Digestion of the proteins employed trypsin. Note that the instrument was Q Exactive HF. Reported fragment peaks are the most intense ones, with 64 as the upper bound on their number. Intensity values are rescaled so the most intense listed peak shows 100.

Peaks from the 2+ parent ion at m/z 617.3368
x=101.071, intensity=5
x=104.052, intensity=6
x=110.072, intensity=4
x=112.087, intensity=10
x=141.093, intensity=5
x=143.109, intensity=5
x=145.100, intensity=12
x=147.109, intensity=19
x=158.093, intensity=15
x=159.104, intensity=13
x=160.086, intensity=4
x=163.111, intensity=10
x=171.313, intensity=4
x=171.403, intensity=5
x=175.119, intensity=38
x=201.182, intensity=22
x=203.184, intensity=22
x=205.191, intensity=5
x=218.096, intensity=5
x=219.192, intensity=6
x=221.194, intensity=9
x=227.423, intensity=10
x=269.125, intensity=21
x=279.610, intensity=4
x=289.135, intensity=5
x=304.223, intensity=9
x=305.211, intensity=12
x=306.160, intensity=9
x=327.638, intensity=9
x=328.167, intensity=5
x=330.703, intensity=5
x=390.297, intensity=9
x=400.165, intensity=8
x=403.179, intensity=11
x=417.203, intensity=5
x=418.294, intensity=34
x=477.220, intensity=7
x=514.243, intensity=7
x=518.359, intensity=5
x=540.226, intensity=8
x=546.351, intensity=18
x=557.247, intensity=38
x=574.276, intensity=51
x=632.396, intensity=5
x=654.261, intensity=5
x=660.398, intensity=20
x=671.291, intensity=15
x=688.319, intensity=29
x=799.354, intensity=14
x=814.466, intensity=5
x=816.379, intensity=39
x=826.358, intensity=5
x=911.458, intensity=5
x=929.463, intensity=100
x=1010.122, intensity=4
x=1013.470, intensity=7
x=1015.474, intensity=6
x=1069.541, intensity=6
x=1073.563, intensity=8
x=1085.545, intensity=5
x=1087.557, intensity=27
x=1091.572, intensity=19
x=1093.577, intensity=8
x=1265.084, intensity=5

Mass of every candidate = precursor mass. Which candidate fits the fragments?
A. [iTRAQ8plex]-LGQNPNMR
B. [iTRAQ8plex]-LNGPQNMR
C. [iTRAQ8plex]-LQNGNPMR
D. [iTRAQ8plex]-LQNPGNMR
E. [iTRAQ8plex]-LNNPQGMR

Option D. Looking at matched b and y ions, we get 5 for A, 5 for B, 8 for C, 10 for D and 4 for E.

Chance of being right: 0.99
Interpreted peaks: immonium Q (101.071), immonium M (104.052), immonium R-NH3 (112.087), y1-NH3 (158.093), y1 (175.119), int NPG (269.125), y2-NH3 (289.135), tag ion (305.211), y2 (306.160), a1 (390.297), int PGNM (400.165), y3-NH3 (403.179), b1 (418.294), y4 (477.220), a2 (518.359), b2 (546.351), y5-NH3 (557.247), y5 (574.276), a3 (632.396), b3 (660.398), y6-NH3 (671.291), y6 (688.319), y7-NH3 (799.354), b5 (814.466), y7 (816.379)